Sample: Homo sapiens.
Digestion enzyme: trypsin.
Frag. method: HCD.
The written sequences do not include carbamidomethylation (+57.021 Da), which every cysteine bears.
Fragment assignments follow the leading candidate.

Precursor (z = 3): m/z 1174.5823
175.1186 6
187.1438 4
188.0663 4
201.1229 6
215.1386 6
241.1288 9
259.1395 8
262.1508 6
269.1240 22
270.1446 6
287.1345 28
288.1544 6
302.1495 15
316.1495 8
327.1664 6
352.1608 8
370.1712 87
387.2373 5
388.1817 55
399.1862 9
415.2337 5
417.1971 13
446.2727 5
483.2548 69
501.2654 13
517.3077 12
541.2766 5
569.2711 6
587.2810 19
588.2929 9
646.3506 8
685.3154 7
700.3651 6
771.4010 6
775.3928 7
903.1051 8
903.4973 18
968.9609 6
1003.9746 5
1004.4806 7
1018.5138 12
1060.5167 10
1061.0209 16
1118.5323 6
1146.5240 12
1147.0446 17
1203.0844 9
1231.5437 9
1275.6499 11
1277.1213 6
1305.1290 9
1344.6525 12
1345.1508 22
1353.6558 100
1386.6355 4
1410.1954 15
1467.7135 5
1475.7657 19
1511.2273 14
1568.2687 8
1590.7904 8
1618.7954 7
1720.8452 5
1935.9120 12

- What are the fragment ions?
  175.1186 [y1] | 187.1438 [internal-TL-CO] | 188.0663 [b2] | 201.1229 [internal-VT] | 215.1386 [internal-TL] | 259.1395 [a3] | 262.1508 [y2] | 269.1240 [b3-H2O] | 270.1446 [internal-SVT-H2O] | 287.1345 [b3] | 288.1544 [internal-SVT] | 302.1495 [internal-PGF] | 316.1495 [internal-LSD] | 370.1712 [b4-H2O] | 388.1817 [b4] | 415.2337 [internal-LPGF] | 417.1971 [internal-TLSD] | 446.2727 [y4] | 483.2548 [b5-H2O] | 501.2654 [b5] | 517.3077 [y5] | 587.2810 [internal-PGFLGD] | 588.2929 [b6] | 646.3506 [y6] | 685.3154 [b7-H2O] | 775.3928 [y7] | 1003.9746 [y18^2] | 1004.4806 [y18^2 iso1] | 1018.5138 [y9] | 1060.5167 [y19^2] | 1061.0209 [y19^2 iso1] | 1203.0844 [y22^2] | 1275.6499 [y11] | 1305.1290 [y24^2] | 1344.6525 [y25-H2O^2] | 1345.1508 [y25-NH3^2] | 1353.6558 [y25^2] | 1410.1954 [y26^2] | 1467.7135 [y27^2] | 1475.7657 [y13] | 1511.2273 [y28^2] | 1590.7904 [y14] | 1935.9120 [y17]

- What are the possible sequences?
    [Carbamyl]-GSVTLSDLPGFLGDLASEEDSIEKDKEEAAISR: 0.99

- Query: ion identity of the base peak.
  m/z 1353.6558 = y25^2; the last 25 residues (PGFLGDLASEEDSIEKDKEEAAISR), charge 2+.

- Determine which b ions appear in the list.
  b2, b3, b4, b5 and b6.

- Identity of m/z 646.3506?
  What appears at m/z 646.3506 is y6, namely the last 6 residues (EAAISR), charge 1+.

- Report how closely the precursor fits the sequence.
  The error is +5.5 ppm, given a calculated m/z of 1174.5758.